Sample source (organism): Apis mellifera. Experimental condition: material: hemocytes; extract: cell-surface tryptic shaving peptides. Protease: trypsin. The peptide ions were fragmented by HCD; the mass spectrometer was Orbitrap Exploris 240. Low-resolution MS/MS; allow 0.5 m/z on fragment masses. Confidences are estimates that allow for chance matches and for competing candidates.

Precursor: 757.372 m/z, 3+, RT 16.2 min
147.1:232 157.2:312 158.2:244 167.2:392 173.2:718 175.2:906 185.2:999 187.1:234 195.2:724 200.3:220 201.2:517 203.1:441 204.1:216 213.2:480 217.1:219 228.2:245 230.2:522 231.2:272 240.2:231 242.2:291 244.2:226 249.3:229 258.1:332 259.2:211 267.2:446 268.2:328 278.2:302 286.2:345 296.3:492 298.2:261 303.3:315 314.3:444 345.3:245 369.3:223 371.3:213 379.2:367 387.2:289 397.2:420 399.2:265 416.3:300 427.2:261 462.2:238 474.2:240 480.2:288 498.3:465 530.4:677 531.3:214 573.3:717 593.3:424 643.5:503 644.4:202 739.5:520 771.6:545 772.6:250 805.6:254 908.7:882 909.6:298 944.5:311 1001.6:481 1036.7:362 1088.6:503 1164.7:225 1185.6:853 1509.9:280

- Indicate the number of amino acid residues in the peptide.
  Residue count: 19.

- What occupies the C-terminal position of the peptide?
  R, arginine.

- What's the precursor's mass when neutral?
  Applying (m/z − 1.00728) × 3 yields 2269.094 Da.

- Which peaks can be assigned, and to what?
  175.2 y1
303.3 y2
416.3 y3
530.4 y4
643.5 y5
771.6 y6
908.7 y7
1036.7 y8
1164.7 y9
1509.9 y12
217.1 b4^2
157.2 y1-H2O
399.2 y3-NH3
480.2 b9-H2O^2
203.1 a2
531.3 y4+i
644.4 y5+i
772.6 y6+i
909.6 y7+i

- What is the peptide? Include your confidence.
  ETTTTQVSEEQQHQINLQR
How sure: near certain, 99%
Not ruled out: none

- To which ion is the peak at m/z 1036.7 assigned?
  The peak at m/z 1036.7 is assigned to y8, which represents the last 8 residues (QHQINLQR), charge 1+.

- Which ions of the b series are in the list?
  b4.

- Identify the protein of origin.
  Condensin complex subunit 3 (413691, A0A7M7LNB4), residues 463 to 481.